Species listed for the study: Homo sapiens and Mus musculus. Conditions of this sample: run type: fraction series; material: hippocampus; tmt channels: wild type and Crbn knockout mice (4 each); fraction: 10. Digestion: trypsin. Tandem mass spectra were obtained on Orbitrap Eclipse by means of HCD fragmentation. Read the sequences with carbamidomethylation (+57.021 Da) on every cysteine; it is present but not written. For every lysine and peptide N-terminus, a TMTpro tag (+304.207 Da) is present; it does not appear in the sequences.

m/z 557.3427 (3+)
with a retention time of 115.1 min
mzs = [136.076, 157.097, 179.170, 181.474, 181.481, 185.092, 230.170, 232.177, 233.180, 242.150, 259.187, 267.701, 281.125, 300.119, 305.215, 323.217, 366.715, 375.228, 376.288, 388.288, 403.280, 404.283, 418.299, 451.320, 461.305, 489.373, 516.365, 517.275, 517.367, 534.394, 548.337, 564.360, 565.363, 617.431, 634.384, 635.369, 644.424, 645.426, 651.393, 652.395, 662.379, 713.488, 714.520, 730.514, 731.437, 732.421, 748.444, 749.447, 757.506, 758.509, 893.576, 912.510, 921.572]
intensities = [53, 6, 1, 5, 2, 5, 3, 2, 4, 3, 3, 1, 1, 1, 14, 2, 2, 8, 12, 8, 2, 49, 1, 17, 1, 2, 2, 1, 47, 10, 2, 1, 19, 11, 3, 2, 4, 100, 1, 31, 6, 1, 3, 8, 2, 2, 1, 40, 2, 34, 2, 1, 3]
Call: VLQLYPSNK
Reliability: 0.99
Error: +0.2 ppm
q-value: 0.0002
Source protein: Peptidyl-prolyl cis-trans isomerase FKBP4 (Fkbp4, P30416)
Species: Mus musculus
Ions assigned:
136.076  Imm-Y
157.097  int PS-28
185.092  int PS
242.150  int LQ
305.215  tag ion
366.715  y4-17^2
375.228  y4^2
376.288  a1
404.283  b1
451.320  y1
489.373  a2
517.367  b2
548.337  y2-17
565.363  y2
617.431  a3
634.384  y3-18
635.369  y3-17
645.426  b3
652.395  y3
730.514  a4
731.437  y4-18
732.421  y4-17
749.447  y4
758.509  b4
893.576  a5
912.510  y5
921.572  b5